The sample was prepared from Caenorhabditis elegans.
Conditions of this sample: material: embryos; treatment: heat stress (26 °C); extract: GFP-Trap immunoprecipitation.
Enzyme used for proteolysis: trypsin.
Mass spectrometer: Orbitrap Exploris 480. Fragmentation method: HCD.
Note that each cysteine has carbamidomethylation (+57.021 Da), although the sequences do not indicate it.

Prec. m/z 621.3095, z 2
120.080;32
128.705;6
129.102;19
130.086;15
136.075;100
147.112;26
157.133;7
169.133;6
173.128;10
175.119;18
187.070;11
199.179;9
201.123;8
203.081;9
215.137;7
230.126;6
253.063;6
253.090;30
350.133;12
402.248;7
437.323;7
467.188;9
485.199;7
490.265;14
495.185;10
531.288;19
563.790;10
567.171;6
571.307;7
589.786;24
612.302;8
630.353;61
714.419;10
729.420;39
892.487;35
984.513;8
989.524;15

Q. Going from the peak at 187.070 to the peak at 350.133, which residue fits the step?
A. Spacing 163.063 -> tyrosine (Y), residue mass 163.063.

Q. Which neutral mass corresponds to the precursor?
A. 1240.604 Da, found by subtracting 1.00728 from the m/z and multiplying the difference by 2.

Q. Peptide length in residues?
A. Length: 10 residues.

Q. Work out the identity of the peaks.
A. 136.08 [Y immonium]; 630.35 [y5+]; 729.42 [y6+]; 892.49 [y7+]; 531.29 [y4+]; 175.12 [y1+]; 350.13 [b3+]; 187.07 [b2+]; 495.19 [b4-H2O+]; 612.30 [p-H2O++]; 402.25 [y3+]

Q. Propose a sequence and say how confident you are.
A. EGYYVVELNR
Certainty: almost certain

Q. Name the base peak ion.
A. m/z: 136.075 | Ion: Y immonium | Description: the immonium ion of tyrosine